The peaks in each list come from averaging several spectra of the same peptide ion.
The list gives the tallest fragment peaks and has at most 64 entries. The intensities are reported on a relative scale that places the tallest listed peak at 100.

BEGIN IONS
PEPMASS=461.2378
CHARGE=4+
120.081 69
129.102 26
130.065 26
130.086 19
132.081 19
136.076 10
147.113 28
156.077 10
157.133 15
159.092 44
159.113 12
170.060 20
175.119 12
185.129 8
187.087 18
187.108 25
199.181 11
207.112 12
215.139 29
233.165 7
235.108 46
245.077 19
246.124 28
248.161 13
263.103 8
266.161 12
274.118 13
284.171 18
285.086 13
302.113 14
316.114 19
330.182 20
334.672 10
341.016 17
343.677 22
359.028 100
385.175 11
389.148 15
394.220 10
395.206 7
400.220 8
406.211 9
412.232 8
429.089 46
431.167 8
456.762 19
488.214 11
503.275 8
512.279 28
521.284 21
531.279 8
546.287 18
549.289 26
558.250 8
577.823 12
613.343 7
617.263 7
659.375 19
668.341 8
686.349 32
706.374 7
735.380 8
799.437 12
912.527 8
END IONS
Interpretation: VSWDEALELIHHQHK (99%)
Monoisotopic mass: 1840.9220 Da
Fragment assignments:
129.102,y1-H2O
130.086,y1-NH3
147.113,y1
159.092,W immonium
159.113,a2
187.108,b2
266.161,y2-H2O
284.171,y2
316.114,int(DEA)
343.677,y5++
389.148,int(SWD)
394.220,y3-H2O
395.206,y3-NH3
400.220,y6++
412.232,y3
456.762,y7++
488.214,b4
512.279,y8-H2O++
521.284,y8++
531.279,y4-H2O
549.289,y4
577.823,y9++
613.343,y10++
617.263,b5
686.349,y5
735.380,y12++
799.437,y6
912.527,y7

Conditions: The sample material stems from Escherichia coli. Fragmentation mode: HCD.